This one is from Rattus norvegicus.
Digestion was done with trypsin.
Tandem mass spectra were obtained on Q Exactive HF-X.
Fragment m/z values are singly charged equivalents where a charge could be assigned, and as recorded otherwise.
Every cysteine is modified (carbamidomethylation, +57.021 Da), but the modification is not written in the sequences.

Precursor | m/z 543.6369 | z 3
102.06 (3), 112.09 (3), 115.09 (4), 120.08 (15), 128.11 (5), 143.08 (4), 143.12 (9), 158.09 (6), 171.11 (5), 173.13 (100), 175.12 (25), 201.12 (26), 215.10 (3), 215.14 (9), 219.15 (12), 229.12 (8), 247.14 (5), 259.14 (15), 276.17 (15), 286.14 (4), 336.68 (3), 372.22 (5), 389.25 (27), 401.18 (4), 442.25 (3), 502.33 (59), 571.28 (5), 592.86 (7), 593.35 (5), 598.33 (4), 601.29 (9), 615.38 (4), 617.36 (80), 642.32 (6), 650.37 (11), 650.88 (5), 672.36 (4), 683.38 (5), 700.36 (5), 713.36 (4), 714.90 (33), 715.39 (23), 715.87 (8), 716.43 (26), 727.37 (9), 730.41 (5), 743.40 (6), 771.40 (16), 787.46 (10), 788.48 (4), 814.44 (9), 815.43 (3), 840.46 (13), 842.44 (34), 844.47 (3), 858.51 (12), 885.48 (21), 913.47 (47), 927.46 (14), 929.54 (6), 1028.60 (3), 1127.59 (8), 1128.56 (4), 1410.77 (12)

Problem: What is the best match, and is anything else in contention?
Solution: SLEDRVAAAVDLITR - 0.99

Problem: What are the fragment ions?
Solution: 102.06 is Imm-E | 112.09 is Imm-R-NH3 | 115.09 is int. AA-CO | 143.08 is int. AA | 143.12 is int. VA-CO | 158.09 is y1-NH3 | 171.11 is int. VA | 173.13 is a2 | 175.12 is y1 | 201.12 is b2 | 215.10 is int. VD | 229.12 is int. DL | 259.14 is y2-NH3 | 276.17 is y2 | 286.14 is int. AVD | 389.25 is y3 | 401.18 is int. EDR | 502.33 is y4 | 592.86 is y11(2+) | 601.29 is b5 | 617.36 is y5 | 650.37 is y12(2+) | 700.36 is b6 | 714.90 is y13(2+) | 716.43 is y6 | 771.40 is b7 | 787.46 is y7 | 814.44 is a8 | 842.44 is b8 | 858.51 is y8 | 885.48 is a9 | 913.47 is b9 | 929.54 is y9 | 1028.60 is y10 | 1127.59 is b11 | 1410.77 is y13-H2O

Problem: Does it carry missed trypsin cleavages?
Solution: 1 altogether: after R5.

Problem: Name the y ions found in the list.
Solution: y1, y2, y3, y4, y5, y6, y7, y8, y9, y10, y11, y12 and y13.

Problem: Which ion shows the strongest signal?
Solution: m/z 173.13, ion a2, the first 2 residues (SL), charge 1+, minus CO.